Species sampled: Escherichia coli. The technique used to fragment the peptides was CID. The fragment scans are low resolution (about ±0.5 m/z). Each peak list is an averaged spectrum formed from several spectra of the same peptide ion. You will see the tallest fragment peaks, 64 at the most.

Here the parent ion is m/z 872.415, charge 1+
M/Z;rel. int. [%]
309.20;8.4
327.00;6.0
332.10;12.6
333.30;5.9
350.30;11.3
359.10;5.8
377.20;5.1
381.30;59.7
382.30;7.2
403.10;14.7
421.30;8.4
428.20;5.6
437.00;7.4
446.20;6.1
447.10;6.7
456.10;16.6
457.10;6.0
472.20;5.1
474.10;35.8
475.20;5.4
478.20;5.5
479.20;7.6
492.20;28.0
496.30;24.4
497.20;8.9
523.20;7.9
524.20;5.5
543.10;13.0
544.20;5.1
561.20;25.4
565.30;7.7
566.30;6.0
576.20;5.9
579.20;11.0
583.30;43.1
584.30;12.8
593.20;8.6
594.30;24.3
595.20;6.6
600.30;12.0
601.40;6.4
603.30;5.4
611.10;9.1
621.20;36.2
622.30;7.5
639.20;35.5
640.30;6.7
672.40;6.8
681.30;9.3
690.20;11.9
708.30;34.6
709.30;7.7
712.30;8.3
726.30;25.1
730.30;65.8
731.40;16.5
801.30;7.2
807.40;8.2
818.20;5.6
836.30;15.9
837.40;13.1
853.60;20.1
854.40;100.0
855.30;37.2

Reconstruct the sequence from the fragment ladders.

From precursor m/z 872.415 and charge 1+, the neutral mass comes to 871.408 Da.

Reading the y ions from the C-terminus, with water plus a proton (19.018) as the start:
y(n) 381.30: +362.28 = a gap, left open
y(n) 496.30: +115.00 = D
y(n) 583.30: +87.00 = S
y(n) 730.30: +147.00 = F
Last y ion to whole peptide (MH+): 142.12 = maybe A + A

The b series goes from the N-terminus, and its starting value is a proton (1.007):
b(n) 492.20: +491.19 = a gap, left open
b(n) 639.20: +147.00 = F
b(n) 726.30: +87.10 = S
Interval from the last b ion to the full peptide (MH+ less H2O): 128.10 = K/Q

What the steps support is [142.12 Da]FSDFS(K/Q); they leave the rest open.

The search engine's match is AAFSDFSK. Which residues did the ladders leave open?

- AA: calculated 142.074, observed 142.12
The peptide's calculated mass is 871.408 Da.

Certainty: very strong, 99%
Peak assignments: p-H2O (854.40), y6 (730.30), y3 (381.30), y5 (583.30), b6-H2O (621.20), b5-H2O (474.10), b6 (639.20), b7-H2O (708.30), b5 (492.20), b7 (726.30), y4 (496.30), y6 isotope (731.40), y5 isotope (584.30), y4 isotope (497.20), y6-H2O (712.30), b7-H2O isotope (709.30), b6-H2O isotope (622.30), y3 isotope (382.30), b6 isotope (640.30), b5-H2O isotope (475.20)